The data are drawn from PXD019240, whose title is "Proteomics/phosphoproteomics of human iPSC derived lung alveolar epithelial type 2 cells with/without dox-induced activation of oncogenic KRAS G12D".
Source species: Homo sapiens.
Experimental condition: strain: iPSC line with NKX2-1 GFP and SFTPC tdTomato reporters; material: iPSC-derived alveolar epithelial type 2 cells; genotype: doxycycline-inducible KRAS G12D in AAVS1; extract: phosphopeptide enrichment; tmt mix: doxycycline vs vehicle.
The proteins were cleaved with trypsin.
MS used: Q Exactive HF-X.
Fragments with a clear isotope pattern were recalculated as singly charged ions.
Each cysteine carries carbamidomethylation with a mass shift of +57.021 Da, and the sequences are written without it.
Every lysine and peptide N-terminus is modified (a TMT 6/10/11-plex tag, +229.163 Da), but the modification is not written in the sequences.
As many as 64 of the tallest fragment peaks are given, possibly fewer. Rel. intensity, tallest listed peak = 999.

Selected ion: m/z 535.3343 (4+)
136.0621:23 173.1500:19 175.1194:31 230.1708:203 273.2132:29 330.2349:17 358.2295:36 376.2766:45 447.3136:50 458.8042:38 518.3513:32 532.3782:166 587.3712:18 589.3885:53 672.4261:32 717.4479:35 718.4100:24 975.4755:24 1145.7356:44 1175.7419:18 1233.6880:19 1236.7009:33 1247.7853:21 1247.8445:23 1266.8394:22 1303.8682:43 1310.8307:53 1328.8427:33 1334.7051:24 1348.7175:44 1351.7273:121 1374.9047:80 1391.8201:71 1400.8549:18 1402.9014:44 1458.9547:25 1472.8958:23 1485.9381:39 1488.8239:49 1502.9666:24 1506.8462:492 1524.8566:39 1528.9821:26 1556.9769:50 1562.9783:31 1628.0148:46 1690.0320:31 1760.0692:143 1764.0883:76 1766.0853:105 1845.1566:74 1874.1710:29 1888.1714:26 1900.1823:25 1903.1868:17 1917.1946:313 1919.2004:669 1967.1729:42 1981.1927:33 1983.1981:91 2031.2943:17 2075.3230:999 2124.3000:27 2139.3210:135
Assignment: QASKKTAM(ox)AAAK - probable, 90%
PTMs: oxidation on M8
Molecular formula: C82[13C]16H172N20[15N]4O25S
Precursor error: +0.8 ppm
Explained intensity: 14%
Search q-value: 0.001
Organism: Homo sapiens
Observed mass: 2137.308 Da
Order not fixed by the main ion series: A2-A7
Fragment matches:
* 230.1708 = intact tag
* 1374.9047 = a7
* 589.3885 = y4
* 447.3136 = y2
* 1556.9769 = b9-64
* 1628.0148 = b10-64
* 376.2766 = y1
* 1402.9014 = b7
* 1485.9381 = b8-64
* 358.2295 = b1
* 518.3513 = y3
* 672.4261 = y5-64
* 330.2349 = a1